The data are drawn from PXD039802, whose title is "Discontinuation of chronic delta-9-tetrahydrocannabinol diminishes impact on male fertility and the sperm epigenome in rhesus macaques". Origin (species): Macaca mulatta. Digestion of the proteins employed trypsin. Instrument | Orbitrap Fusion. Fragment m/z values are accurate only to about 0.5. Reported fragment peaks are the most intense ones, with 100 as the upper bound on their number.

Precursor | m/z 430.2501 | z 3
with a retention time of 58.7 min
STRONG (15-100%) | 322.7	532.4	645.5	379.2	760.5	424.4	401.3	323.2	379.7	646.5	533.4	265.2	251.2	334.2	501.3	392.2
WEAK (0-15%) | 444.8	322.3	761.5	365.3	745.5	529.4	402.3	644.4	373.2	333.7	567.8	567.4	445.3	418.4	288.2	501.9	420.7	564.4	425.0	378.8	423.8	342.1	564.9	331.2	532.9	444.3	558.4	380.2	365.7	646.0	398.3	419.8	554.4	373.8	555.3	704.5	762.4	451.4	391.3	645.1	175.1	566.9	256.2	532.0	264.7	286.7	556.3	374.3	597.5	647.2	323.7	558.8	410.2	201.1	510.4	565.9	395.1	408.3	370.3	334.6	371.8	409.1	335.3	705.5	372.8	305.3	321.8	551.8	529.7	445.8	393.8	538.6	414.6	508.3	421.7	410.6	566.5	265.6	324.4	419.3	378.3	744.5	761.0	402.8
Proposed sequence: [+304.2071]-SHDLMLLR
Conf.: 99%
Precursor mass error: -0.7 ppm
Matched intensity: 55%
Neutral mass: 1287.728 Da
Peak identities: y2 288.2; y3 401.3; y4 532.4; y5 645.5; y6 760.5; b1 392.2; b2 529.4; b2^2 265.2; b3 644.4; b3^2 322.7; b4^2 379.2; b5^2 444.8; b6^2 or a2 501.3; p-H2O^3 424.4; y3+i 402.3